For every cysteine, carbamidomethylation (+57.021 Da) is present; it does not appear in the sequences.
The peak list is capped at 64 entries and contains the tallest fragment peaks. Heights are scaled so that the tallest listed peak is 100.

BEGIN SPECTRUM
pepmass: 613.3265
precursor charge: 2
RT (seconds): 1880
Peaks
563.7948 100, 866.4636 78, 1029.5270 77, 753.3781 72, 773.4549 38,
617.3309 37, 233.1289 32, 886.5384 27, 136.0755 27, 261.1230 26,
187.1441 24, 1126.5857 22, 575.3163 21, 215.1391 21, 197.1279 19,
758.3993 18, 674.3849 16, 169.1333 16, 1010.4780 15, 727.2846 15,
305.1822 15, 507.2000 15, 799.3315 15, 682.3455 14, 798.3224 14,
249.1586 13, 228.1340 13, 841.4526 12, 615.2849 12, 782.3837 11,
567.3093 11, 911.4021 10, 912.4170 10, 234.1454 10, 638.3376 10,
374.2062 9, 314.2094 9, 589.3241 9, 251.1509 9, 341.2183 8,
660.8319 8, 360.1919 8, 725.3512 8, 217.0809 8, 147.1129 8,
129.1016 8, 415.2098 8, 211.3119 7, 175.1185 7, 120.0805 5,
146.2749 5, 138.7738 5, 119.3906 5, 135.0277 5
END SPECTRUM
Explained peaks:
147.1129 y1 +K
234.1454 y2 +S
305.1822 y3 +A
567.3093 y5 +YV
682.3455 y6 +D
753.3781 y7 +A
866.4636 y8 +L
1029.5270 y9 +Y
1126.5857 y10 +P
563.7948 y10²⁺
197.1279 b2 +VP
360.1919 b3 +Y
129.1016 y1-H2O
169.1333 a2
233.1289 internal-PY-CO
261.1230 internal-PY
374.2062 internal-PYL
136.0755 Y immonium
Putative IDs:
* VPYLADYVASK: 99%
Modified residues: none
Formula: C58H88N12O17
Share of listed intensity explained: 54%
Bonds covered: 9 of 10
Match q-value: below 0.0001
Protein match: 3-oxoacyl-[acyl-carrier-protein] reductase FabG (fabG8, A0A0D8FT19)
Position in protein: 147-157
Observed mass: 1224.638 Da
Further peaks fit a co-eluting peptide: AGVIIVVPTTTR/2 at m/z 613.88, with y1 175.1185, b3 228.1340, b4 341.2183, y5 575.3163, y6 674.3849, y7 773.4549, y8 886.5384

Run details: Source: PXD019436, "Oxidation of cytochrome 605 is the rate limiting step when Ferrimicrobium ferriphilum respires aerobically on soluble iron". Sample organism: Ferrimicrobium acidiphilum DSM 19497. Recorded for this sample: strain: DSM 19497; material: cells. The digesting enzyme was trypsin. MS instrument: Orbitrap Fusion | fragmentation: HCD.